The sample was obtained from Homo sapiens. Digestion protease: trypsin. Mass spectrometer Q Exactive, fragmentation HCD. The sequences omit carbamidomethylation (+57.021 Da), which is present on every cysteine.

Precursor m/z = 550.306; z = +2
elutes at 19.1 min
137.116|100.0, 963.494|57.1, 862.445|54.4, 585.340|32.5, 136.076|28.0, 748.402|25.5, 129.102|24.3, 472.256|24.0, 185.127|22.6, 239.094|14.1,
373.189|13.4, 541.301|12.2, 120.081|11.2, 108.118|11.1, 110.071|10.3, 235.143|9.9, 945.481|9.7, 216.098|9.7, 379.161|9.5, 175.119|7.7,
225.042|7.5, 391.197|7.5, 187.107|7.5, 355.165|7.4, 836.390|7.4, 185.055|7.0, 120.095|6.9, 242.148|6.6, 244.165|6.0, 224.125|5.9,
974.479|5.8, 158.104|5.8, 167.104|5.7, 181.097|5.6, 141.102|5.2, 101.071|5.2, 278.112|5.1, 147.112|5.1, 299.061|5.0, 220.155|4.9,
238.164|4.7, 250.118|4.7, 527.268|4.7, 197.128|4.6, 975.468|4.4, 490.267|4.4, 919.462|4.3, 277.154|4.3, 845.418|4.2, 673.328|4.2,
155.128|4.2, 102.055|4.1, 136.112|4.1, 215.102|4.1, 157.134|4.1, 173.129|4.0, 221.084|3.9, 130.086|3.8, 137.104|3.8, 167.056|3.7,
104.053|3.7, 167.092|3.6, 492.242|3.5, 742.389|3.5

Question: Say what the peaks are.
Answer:
y8: 963.494
y7: 862.445
y5: 585.340
imm. Y: 136.076
y6: 748.402
y4: 472.256
y1: 185.127
y3: 373.189
precursor-H2O^2: 541.301
y8-H2O: 945.481
internal TN: 216.098
internal TNY: 379.161
internal NYL: 391.197
y2: 242.148
internal NY: 278.112
b2-H2O: 220.155
b2: 238.164
internal NY-CO: 250.118
internal NYLV: 490.267
internal YL: 277.154
y7-NH3: 845.418
imm. M: 104.053
internal TNYL: 492.242

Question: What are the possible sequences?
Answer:
  K[Label:13C(6)15N(2)]TNYLVMGR[Label:13C(6)15N(4)] (99%)

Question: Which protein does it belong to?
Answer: Replication factor C subunit 1 (RFC1, P35251), residues 444 to 452.

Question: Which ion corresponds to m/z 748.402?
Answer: The peak at m/z 748.402 comes from y6, that is, the last 6 residues (YLVMGR), charge 1+.